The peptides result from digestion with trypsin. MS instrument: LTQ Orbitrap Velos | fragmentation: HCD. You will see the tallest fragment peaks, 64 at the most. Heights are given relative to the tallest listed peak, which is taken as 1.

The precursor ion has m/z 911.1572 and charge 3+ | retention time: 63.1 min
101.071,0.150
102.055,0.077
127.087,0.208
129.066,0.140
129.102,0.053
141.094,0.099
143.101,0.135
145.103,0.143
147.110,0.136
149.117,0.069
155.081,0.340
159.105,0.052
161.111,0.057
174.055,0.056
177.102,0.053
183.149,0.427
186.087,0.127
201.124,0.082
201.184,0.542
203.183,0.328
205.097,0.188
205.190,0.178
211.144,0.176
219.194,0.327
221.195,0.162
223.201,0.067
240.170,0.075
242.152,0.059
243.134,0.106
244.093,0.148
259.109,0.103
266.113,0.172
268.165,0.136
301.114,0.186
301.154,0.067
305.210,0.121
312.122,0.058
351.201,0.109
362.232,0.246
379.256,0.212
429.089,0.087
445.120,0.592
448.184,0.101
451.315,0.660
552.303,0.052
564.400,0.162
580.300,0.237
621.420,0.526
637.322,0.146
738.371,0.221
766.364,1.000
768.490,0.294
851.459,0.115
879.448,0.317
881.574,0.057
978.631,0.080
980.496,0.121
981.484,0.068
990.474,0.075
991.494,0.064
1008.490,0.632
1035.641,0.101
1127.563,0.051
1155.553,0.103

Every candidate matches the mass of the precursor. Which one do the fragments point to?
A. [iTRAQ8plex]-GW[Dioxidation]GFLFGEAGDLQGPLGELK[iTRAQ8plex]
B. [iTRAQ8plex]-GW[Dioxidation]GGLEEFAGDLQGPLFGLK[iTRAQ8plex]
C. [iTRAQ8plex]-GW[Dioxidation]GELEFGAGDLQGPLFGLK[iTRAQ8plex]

C, peptide [iTRAQ8plex]-GW[Dioxidation]GELEFGAGDLQGPLFGLK[iTRAQ8plex]. Tally of matched b and y ions: 5 for A, 10 for B and 14 for C.

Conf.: fairly confident, 90%
Identified fragments:
101.071 imm(Q)
102.055 imm(E)
186.087 GAG internal
244.093 AGD internal
268.165 GPL internal
301.114 GAGD internal
305.210 cleaved tag
362.232 b1
451.315 y1
552.303 a2
564.400 y2
580.300 b2
621.420 y3
637.322 b3
738.371 a4
766.364 b4
768.490 y4
851.459 a5
879.448 b5
881.574 y5
978.631 y6
980.496 a6
981.484 a6 M+1
990.474 b6-H2O
991.494 b6-H2O M+1
1008.490 b6
1035.641 y7
1127.563 a7
1155.553 b7